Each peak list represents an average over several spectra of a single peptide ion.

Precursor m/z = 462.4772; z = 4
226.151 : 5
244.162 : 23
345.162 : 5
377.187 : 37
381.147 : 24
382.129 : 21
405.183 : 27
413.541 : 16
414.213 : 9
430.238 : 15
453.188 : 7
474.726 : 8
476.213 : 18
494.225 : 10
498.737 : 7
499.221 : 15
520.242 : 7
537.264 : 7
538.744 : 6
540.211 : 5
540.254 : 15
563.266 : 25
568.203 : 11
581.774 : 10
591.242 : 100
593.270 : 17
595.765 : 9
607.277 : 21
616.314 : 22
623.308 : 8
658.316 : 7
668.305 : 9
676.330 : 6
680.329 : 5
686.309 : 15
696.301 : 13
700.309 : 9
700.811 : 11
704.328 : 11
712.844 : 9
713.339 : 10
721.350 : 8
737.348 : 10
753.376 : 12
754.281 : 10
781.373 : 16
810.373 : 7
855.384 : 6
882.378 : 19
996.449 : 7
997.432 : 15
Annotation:
y2 +PK: 244.162
y3 +W: 430.238
y4 +W: 616.314
y5 +H: 753.376
y5^2: 377.187
y7 +DE: 997.432
y7^2: 499.221
y8^2 +K: 563.266
y9^3 +L: 413.541
y11^2 +AD: 712.844
y12^2 +H: 781.373
y13^3 +G: 540.254
b5: 494.225
y2-H2O: 226.151
y10-H2O^2: 668.305
b4-H2O: 405.183
b5-H2O: 476.213
b6-H2O: 591.242
b7-H2O: 704.328
b9-NH3^2: 474.726
b10-H2O^2: 538.744
b11-H2O^2: 607.277
b12-H2O^2: 700.309
b12-NH3^2: 700.811
internal-GHAD: 381.147
internal-DEH: 382.129
internal-DEHW: 568.203
y11^2 M+1: 713.339
Leading candidate: EVGHADLKDEHWWPK - 0.99
Elemental formula: C85H119N23O24 | Order not shown by the fragments: E1-V2, D9-E10, P14-K15

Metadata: Sample organism: Zea mays. The data were collected using CID fragmentation.